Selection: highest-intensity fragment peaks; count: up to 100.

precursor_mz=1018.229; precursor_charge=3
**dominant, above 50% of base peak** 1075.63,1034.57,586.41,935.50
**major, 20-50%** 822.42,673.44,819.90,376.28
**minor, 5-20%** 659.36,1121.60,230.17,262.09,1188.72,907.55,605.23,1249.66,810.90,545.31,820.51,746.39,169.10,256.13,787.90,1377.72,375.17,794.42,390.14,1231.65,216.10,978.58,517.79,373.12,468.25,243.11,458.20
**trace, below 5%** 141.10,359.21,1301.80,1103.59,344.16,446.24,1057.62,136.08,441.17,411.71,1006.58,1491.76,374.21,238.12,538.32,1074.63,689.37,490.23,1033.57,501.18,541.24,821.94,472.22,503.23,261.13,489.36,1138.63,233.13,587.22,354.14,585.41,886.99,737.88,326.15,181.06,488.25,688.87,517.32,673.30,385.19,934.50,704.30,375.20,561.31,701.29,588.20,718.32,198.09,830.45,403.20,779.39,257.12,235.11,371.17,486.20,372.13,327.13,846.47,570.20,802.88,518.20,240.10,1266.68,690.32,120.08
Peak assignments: y8 = 1075.63, b7 = 1034.57, y3 = 586.41, b6 = 935.50, b5 = 822.42, y4 = 673.44, y1 = 376.28, b4 = 659.36, b8 = 1121.60, cleaved tag = 230.17, int NM(+15.99) = 262.09, y9 = 1188.72, y6 = 907.55, b9 = 1249.66, b3 = 545.31, y5 = 820.51, int PA = 169.10, int PAS = 256.13, b10 = 1377.72, int NM(+15.99)L = 375.17, a5 = 794.42, int QNM(+15.99) = 390.14, b9-18 = 1231.65, int SQ = 216.10, y7 = 978.58, int QN = 243.11, int SQQN = 458.20, int PA-28 = 141.10, b1 = 359.21, y10 = 1301.80, b8-18 = 1103.59, int SQQ = 344.16, b2 = 446.24, y8-18 = 1057.62, Y immonium = 136.08, a7 = 1006.58, b11 = 1491.76, int M(+15.99)LL = 374.21, int PAS-18 = 238.12, y8^2 = 538.32, int PASFS = 490.23, int QNM(+15.99)L = 503.23, int M(+15.99)L = 261.13, y2 = 489.36, int M(+15.99)L-28 = 233.13, int SQQ-18 = 326.15, int NM(+15.99)LL = 488.25, a3 = 517.32, int SQ-18 = 198.09, int PASF = 403.20, int QQ = 257.12, int SF = 235.11, int QQN = 371.17, int QQNM(+15.99) = 518.20, F immonium = 120.08
Assignment: (+229.16)-ESVNYLVSQQNM(+15.99)LLIPASFSPLK(+229.16)
Est. probability: 0.99
Not ruled out: none
Formula: C133[13C]8H228N30[15N]2O40S; Share of listed intensity explained: 80%; Bonds covered: 21 of 22; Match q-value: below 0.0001

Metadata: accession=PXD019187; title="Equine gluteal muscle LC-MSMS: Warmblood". Sample: Equus caballus. Sample conditions: strain: Warmblood; material: gluteus medius muscle; mixed groups: myofibrillar myopathy and control horses in one TMT10 set; extract: RIPA buffer protein extract, tryptic peptides. The proteins were cleaved with trypsin. MS used: Q Exactive HF.